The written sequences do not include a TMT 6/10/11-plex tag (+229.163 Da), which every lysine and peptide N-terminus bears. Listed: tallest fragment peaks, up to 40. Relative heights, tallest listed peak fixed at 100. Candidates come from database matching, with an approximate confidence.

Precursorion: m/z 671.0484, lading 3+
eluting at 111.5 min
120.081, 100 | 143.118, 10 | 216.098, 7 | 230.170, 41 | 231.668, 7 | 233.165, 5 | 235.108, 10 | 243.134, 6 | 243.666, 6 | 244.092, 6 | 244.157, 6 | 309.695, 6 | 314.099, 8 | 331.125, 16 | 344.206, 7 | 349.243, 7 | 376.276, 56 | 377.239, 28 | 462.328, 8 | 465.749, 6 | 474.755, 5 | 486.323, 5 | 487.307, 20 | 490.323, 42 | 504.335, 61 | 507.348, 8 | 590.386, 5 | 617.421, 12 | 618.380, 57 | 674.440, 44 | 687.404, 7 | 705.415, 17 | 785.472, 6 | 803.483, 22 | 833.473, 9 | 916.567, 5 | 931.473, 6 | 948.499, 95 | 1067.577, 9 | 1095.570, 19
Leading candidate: FIQSQDFLEGLQK
Confidence: very high
Other contenders: -
Formula: C87[13C]8H149N19[15N]2O26; Intensity explained: 90%; Bonds covered: 12 of 12; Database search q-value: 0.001; Species: Homo sapiens; Precursor neutral mass: 2010.123 Da; Cleavage: one end was not made by the enzyme; Residues whose order the peaks leave open: none
Matched peaks:
120.081, 100 immonium F | 143.118, 10 n/a | 216.098, 7 internal QS | 230.170, 41 whole tag | 231.668, 7 n/a | 233.165, 5 n/a | 235.108, 10 n/a | 243.134, 6 internal LE | 243.666, 6 n/a | 244.092, 6 internal QD | 244.157, 6 y(2)-NH3++ | 309.695, 6 n/a | 314.099, 8 n/a | 331.125, 16 internal SQD | 344.206, 7 n/a | 349.243, 7 a(1) | 376.276, 56 y(1) | 377.239, 28 b(1) | 462.328, 8 a(2) | 465.749, 6 n/a | 474.755, 5 n/a | 486.323, 5 y(2)-H2O | 487.307, 20 y(2)-NH3 | 490.323, 42 b(2) | 504.335, 61 y(2) | 507.348, 8 n/a | 590.386, 5 a(3) | 617.421, 12 y(3) | 618.380, 57 b(3) | 674.440, 44 y(4) | 687.404, 7 b(4)-H2O | 705.415, 17 b(4) | 785.472, 6 y(5)-H2O | 803.483, 22 y(5) | 833.473, 9 b(5) | 916.567, 5 y(6) | 931.473, 6 b(6)-NH3 | 948.499, 95 b(6) | 1067.577, 9 a(7) | 1095.570, 19 b(7)

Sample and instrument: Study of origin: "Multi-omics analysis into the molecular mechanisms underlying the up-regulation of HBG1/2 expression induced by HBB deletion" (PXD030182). Origin (species): Homo sapiens. Conditions of this sample: strain: HUDEP2; material: cells; mixed conditions: wild type and HBB knockout. The protein sample was treated with trypsin for digestion. Peptides were fragmented with HCD and the spectra were recorded on LTQ Orbitrap.